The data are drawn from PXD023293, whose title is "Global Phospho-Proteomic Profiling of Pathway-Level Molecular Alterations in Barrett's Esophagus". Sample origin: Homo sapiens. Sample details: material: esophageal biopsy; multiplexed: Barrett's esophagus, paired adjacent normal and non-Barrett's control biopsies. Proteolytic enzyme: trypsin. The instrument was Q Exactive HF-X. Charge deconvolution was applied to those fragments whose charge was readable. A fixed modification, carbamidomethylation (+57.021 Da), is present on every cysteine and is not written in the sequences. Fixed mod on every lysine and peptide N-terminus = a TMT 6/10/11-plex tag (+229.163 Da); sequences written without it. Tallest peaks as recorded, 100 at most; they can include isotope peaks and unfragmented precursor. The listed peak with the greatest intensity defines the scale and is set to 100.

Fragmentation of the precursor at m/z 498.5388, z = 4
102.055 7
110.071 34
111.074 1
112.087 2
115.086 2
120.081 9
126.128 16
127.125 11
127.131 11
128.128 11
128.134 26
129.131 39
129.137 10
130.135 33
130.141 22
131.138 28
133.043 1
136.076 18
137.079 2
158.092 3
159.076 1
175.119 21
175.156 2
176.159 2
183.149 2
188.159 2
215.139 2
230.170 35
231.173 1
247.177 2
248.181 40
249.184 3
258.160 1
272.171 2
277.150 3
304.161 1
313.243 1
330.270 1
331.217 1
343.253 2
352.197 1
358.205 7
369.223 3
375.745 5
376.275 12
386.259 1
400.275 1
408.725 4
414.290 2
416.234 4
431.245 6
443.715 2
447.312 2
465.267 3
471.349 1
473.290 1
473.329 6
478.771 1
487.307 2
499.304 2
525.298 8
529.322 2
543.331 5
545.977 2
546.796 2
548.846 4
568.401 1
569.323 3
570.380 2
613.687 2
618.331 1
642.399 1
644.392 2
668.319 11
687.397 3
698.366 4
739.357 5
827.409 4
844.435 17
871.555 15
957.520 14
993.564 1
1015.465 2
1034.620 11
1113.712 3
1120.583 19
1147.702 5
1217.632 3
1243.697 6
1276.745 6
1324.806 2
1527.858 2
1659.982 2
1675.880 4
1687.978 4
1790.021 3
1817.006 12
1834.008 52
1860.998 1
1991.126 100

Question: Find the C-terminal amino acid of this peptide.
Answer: Arginine, i.e. R.

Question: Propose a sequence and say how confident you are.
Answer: ERAEEIYPIKER
Match confidence: near certain
Alternative assignments: none

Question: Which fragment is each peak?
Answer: 175.119 [y1], 304.161 [y2], 871.555 [y5], 1034.620 [y6], 1147.702 [y7], 1276.745 [y8], 258.160 [b2++], 844.435 [b5], 957.520 [b6], 1120.583 [b7], 1217.632 [b8], 1687.978 [b10], 1817.006 [b11], 158.092 [y1-NH3], 644.392 [y3-NH3], 569.323 [b3-NH3], 698.366 [b4-NH3], 827.409 [b5-NH3], 1659.982 [a10], 1991.126 [parent], 568.401 [internal-PIK], 102.055 [E immonium], 112.087 [R-NH3 immonium], 136.076 [Y immonium], 230.170 [intact tag], 126.128 [reporter ion], 127.125 [reporter ion], 127.131 [reporter ion], 128.128 [reporter ion], 128.134 [reporter ion], 129.131 [reporter ion], 129.137 [reporter ion], 130.135 [reporter ion], 130.141 [reporter ion], 131.138 [reporter ion], 137.079 [Y immonium 13C], 231.173 [intact tag 13C]